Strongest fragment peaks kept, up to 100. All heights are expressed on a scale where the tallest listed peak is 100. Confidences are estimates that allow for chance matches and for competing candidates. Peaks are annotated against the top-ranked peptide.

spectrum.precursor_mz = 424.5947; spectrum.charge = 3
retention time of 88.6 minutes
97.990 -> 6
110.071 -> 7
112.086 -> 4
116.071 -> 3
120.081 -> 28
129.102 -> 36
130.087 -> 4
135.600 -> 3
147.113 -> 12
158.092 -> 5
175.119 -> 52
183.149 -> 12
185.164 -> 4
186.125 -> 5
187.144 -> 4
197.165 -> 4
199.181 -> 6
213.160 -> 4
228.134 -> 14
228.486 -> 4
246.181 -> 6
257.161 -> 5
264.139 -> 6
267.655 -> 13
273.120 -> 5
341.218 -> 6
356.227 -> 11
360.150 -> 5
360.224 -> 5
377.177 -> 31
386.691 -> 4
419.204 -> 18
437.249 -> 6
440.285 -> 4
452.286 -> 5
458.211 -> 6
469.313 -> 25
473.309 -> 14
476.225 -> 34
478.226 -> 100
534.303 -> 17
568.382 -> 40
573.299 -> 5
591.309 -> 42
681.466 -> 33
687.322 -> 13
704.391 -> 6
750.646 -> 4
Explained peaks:
y4+: 478.226
y1+: 175.119
y5+: 591.309
b5+: 568.382
b6+: 681.466
y3+: 377.177
b2-H2O++: 120.081
b4+: 469.313
QV internal: 228.134
b3+: 356.227
y6+: 704.391
QVL internal: 341.218
y2-NH3+: 273.120
b4-NH3+: 452.286
y3-NH3+: 360.150
b2+: 257.161
y5-H2O+: 573.299
y1-NH3+: 158.092
VL-CO internal: 185.164
imm(R-NH3): 112.086
QVLV internal: 440.285
VL internal: 213.160
Matches:
* KQVLVLITSDR (prob. 99%)
Modifications: none
Theoretical neutral mass: 1270.7609 Da
Precursor error: +1.1 ppm
Cleavages seen: 8 of 10
Organism: Caenorhabditis elegans
Precursor neutral mass: 1270.762 Da

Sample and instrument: Source species: Caenorhabditis elegans. Conditions of this sample: material: whole animals, neuronal proteins labelled by TurboID; genotype: pkc-1(nj3) loss of function; pan-neuronal TurboID; time: young adult; extract: streptavidin-enriched proteins, total peptides. The peptides result from digestion with trypsin. The fragmentation method was HCD, and the measurements were made on Q Exactive HF.